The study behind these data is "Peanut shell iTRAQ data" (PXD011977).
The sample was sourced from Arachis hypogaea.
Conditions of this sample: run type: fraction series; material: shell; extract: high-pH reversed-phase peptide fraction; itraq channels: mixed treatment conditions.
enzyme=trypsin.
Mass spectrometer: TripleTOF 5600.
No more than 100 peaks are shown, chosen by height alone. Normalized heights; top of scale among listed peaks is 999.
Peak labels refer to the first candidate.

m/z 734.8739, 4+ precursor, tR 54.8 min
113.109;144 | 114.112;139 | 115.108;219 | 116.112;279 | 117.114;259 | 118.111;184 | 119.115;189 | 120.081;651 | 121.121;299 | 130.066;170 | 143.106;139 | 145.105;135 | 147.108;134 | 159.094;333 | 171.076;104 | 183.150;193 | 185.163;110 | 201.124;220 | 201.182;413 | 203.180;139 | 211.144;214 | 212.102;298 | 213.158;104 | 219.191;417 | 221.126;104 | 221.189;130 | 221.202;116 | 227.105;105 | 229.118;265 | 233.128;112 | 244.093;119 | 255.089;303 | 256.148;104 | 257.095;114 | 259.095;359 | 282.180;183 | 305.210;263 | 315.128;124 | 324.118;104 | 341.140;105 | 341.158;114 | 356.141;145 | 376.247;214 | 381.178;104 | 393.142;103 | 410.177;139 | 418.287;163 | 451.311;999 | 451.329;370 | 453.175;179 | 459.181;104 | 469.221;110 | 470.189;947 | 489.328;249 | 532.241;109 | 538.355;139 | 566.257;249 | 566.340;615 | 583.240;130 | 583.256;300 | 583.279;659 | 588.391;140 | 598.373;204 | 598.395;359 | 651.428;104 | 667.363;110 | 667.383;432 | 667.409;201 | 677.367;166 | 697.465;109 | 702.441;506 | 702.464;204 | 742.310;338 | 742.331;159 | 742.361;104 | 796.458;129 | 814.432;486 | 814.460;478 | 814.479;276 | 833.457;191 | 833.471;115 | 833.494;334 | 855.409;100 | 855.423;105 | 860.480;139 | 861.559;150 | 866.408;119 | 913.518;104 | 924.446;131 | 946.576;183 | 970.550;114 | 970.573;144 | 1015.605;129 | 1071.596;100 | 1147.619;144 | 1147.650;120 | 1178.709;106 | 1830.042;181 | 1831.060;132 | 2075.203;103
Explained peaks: y1+ +K[+304.2054] (451.311), y2+ +D (566.340), y3+ +T (667.383), y4+ +F (814.460), y5+ +V (913.518), y6+ +G (970.550), y7+ +T (1071.596), b2+ +NP (212.102), b3+ +E (341.140), b4+ +E (470.189), b5+ +I (583.279), b7+ +PW (866.408), y4-H2O+ (796.458), b3-NH3+ (324.118), b5-NH3+ (566.257), int GAD (244.093), int AGAD (315.128), int PWG (341.158), int PEE (356.141), immonium W (159.094), tag ion (305.210), reporter (113.109), reporter (114.112), reporter (115.108), reporter (116.112), reporter (117.114), reporter (118.111), reporter (119.115), reporter (121.121)
Top candidate: NPEEIPWGSAGADIIVESTGVFTDK[+304.2054]
P(correct): 0.99
Other contenders: n/a
Modified residues: an iTRAQ 8-plex tag on K25
Chemical formula: C124[13C]7H202N31[15N]O44
Precursor mass error: -3.2 ppm
Explained intensity: 38%
Cleavages seen: 12 of 24
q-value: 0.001
Measured neutral mass: 2935.466 Da